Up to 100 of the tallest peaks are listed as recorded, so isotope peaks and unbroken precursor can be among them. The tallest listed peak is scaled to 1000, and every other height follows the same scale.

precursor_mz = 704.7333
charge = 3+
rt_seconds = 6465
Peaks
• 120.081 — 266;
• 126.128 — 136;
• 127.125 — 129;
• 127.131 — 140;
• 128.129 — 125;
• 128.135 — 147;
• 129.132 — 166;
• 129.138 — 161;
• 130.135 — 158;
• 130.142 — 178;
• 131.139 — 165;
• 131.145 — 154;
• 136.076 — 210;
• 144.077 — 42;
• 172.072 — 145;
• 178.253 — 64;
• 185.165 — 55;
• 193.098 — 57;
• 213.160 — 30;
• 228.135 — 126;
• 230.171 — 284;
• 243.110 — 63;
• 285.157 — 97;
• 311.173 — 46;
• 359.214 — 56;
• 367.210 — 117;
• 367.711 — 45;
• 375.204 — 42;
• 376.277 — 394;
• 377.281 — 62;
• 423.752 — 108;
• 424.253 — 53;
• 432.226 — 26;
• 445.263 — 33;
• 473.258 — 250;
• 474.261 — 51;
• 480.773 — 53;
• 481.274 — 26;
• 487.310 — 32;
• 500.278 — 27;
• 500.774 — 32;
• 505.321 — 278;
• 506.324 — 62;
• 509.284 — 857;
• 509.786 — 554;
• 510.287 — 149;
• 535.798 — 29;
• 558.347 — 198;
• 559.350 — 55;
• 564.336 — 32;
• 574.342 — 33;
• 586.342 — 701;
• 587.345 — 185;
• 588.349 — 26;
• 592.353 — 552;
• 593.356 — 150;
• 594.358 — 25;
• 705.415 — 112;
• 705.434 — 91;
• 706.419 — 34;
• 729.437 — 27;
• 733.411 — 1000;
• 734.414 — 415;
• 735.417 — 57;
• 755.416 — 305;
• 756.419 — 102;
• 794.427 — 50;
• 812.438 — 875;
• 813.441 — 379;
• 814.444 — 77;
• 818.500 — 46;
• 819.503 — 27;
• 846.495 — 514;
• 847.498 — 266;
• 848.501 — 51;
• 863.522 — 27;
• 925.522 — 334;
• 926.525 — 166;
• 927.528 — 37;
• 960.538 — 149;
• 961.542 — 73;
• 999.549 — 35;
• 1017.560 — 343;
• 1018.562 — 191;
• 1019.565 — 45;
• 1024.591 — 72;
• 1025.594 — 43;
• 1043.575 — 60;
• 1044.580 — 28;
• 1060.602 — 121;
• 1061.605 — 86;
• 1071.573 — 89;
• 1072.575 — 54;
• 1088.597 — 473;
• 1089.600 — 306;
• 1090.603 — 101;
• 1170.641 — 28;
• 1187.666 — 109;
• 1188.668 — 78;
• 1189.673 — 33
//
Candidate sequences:
- [TMT6plex]-ENIFLNGAVLGYSEK[TMT6plex], probability 99%
Mods: a TMT 6/10/11-plex tag on the N-terminus and a TMT 6/10/11-plex tag on K15
Error: +5.3 ppm
Share of listed intensity explained: 84%
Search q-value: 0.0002
Protein's organism: Desulfitobacterium hafniense
Order taken from the database: none
Peak identities: F immonium 120.08, reporter ion 126.13, reporter ion 127.13, reporter ion 127.13, reporter ion 128.13, reporter ion 128.14, reporter ion 129.13, reporter ion 129.14, reporter ion 130.14, reporter ion 130.14, reporter ion 131.14, reporter ion 131.15, Y immonium 136.08, int. NG-CO 144.08, int. NG 172.07, int. VL-CO 185.17, int. VL 213.16, int. NI 228.14, whole tag 230.17, int. NGA 243.11, int. LNG 285.16, b1 359.21, int. NIF 375.20, y1 376.28, y1 isotope 377.28, int. FLNG 432.23, a2 445.26, b2 473.26, b2 isotope 474.26, y2-H2O 487.31, y2 505.32, y2 isotope 506.32, a3 558.35, a3 isotope 559.35, y3-H2O 574.34, b3 586.34, b3 isotope 587.35, b3 2nd isotope 588.35, y3 592.35, y3 isotope 593.36, y3 2nd isotope 594.36, a4 705.42, a4 isotope 706.42, b4 733.41, b4 isotope 734.41, b4 2nd isotope 735.42, y4 755.42, y4 isotope 756.42, y5-H2O 794.43, y5 812.44, y5 isotope 813.44, y5 2nd isotope 814.44, a5 818.50, a5 isotope 819.50, b5 846.50, b5 isotope 847.50, b5 2nd isotope 848.50, y6 925.52, y6 isotope 926.53, y6 2nd isotope 927.53, b6 960.54, b6 isotope 961.54, b7-H2O 999.55, b7 1017.56, b7 isotope 1018.56, b7 2nd isotope 1019.57, y7 1024.59, y7 isotope 1025.59, a8 1060.60, a8 isotope 1061.61, b8-NH3 1071.57, b8-NH3 isotope 1072.58, b8 1088.60, b8 isotope 1089.60, b8 2nd isotope 1090.60, b9-NH3 1170.64, b9 1187.67, b9 isotope 1188.67, b9 2nd isotope 1189.67

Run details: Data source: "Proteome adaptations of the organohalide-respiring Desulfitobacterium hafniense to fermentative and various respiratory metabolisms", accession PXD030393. Source species: Desulfitobacterium hafniense DCB-2. The sample: strain: DCB-2; material: cells; extract: OFF-Gel peptide fraction; fraction: 02. Protease: trypsin. Acquired on Orbitrap Fusion Lumos with HCD.